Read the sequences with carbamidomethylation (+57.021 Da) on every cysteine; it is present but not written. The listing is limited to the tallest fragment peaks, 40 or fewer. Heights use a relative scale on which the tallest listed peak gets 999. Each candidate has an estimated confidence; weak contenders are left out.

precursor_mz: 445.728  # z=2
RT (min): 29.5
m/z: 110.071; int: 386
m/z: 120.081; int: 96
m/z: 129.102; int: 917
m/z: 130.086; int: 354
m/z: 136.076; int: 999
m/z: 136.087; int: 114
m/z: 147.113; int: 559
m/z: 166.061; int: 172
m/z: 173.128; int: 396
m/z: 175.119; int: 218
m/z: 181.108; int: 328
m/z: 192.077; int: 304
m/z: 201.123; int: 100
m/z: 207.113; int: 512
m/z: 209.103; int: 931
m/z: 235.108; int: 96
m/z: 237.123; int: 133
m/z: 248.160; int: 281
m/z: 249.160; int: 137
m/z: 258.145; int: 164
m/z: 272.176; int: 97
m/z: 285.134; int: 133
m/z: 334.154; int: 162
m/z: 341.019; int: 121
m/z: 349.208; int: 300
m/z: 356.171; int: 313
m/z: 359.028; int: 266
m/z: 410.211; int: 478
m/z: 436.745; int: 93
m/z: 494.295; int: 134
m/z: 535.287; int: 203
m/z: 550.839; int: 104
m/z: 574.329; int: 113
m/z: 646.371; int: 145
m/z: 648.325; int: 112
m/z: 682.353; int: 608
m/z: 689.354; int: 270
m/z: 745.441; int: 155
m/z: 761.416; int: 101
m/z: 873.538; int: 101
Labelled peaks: 147.113 = y1 +K, 248.160 = y2 +T, 349.208 = y3 +T, 535.287 = y4 +W, 682.353 = y5 +F, 410.211 = y6^2 +H, 209.103 = b2 +AH, 356.171 = b3 +F, 129.102 = y1-H2O, 130.086 = y1-NH3, 181.108 = a2, 285.134 = int HF, 334.154 = int FW, 110.071 = imm. H, 120.081 = imm. F
First choice: AHFWTTK - 99%
PTMs: none
Formula: C43H59N11O10
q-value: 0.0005
Precursor neutral mass: 889.441 Da
Termini: one end was not made by the enzyme
Order not fixed by the main ion series: none

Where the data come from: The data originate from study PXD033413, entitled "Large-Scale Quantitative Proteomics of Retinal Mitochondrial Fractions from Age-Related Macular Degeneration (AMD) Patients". Derived from Homo sapiens. Conditions of this sample: material: retinal pigment epithelium, organelle-enriched fraction; clinical group: early AMD (Minnesota Grading System stage 2). Proteolysis: trypsin. Spectrometer: Orbitrap Fusion Lumos.